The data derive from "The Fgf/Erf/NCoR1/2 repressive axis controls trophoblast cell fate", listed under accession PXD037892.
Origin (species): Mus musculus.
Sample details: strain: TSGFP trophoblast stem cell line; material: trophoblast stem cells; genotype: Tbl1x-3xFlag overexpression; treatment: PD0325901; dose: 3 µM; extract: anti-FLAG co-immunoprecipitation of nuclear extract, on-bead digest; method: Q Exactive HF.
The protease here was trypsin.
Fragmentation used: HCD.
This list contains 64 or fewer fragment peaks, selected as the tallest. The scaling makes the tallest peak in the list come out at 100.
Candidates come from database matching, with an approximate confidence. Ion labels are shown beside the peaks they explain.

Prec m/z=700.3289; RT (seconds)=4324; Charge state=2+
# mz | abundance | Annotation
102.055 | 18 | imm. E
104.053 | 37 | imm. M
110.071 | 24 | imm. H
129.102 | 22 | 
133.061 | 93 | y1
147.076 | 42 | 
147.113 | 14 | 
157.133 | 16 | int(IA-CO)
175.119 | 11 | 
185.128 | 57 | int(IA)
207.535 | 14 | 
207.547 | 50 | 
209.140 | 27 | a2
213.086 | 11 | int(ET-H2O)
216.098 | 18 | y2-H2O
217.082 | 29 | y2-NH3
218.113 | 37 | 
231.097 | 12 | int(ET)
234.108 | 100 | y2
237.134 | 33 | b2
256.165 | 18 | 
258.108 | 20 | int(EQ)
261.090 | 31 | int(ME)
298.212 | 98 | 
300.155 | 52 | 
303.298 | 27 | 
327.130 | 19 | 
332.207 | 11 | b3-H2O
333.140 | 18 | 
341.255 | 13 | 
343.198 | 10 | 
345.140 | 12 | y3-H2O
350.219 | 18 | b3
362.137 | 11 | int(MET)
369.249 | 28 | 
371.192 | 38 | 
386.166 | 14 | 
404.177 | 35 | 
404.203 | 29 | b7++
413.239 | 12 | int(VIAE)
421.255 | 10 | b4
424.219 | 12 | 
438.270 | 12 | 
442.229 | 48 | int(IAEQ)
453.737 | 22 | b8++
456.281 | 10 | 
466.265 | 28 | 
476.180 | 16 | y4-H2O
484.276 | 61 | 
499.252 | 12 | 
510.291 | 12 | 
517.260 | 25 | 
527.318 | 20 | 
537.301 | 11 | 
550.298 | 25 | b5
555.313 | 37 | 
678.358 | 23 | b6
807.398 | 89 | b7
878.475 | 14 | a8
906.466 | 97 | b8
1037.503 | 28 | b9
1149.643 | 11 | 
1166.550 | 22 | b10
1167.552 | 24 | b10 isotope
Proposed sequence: HVIAEQEVMETN, 0.99
Modifications: none
Calculated mass: 1398.6449 Da
Mass error: -1.2 ppm
Matched intensity: 56%
Backbone bonds with an ion: 10 of 11
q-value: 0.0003
Protein: Pinin (Pnn, O35691)
Neutral mass: 1398.643 Da
Cleavage: one end was not made by the enzyme
Residues the ladder does not order: H1-V2